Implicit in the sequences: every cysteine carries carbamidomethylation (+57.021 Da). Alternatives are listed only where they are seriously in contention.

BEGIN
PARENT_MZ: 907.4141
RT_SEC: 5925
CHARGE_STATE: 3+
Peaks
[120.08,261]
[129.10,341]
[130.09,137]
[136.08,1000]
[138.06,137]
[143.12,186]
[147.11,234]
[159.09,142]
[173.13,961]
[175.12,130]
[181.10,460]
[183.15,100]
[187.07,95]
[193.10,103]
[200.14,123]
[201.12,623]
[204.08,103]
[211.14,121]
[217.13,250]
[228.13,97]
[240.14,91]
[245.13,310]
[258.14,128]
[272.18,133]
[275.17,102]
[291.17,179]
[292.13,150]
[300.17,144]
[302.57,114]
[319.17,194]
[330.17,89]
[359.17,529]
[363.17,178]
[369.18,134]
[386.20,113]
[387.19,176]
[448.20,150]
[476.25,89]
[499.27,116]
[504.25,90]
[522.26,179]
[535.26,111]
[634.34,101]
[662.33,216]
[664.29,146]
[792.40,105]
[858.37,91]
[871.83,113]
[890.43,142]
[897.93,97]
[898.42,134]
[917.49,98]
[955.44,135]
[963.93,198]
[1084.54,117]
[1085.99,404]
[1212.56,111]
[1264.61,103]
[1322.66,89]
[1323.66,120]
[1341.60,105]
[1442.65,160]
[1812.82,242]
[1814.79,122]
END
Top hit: SLEGYPFNPCLTEEQYKEMEQK [firm]
PTMs: only the fixed ones
Elemental formula: C119H178N28O41S2
Calculated monoisotopic mass: 2719.2146 Da
Intensity explained: 60%
Backbone bonds with an ion: 15 of 21
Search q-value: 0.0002
Measured neutral mass: 2719.220 Da
Assignments: 120.08 -> Imm-F; 129.10 -> y_1-H2O+; 130.09 -> y_1-NH3+; 136.08 -> Imm-Y; 147.11 -> y_1+; 173.13 -> a_2+; 187.07 -> EG internal; 201.12 -> b_2+; 217.13 -> PF-CO internal; 245.13 -> PF internal; 258.14 -> y_2-NH3+; 275.17 -> y_2+; 292.13 -> QY internal; 330.17 -> b_3+; 359.17 -> PFN internal; 369.18 -> b_4-H2O+; 386.20 -> y_3-H2O+; 387.19 -> b_4+; 535.26 -> y_4+; 664.29 -> y_5+; 792.40 -> y_6+; 955.44 -> y_7+; 963.93 -> y_15++; 1085.99 -> y_17++; 1212.56 -> y_9+; 1341.60 -> y_10+; 1442.65 -> y_11+; 1812.82 -> y_14+

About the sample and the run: The material is from Tenebrio molitor. Experimental condition: material: ovary; time: 1 days post-eclosion. The digesting enzyme was trypsin. Mass spectrometer: Q Exactive HF. Fragmentation method: HCD.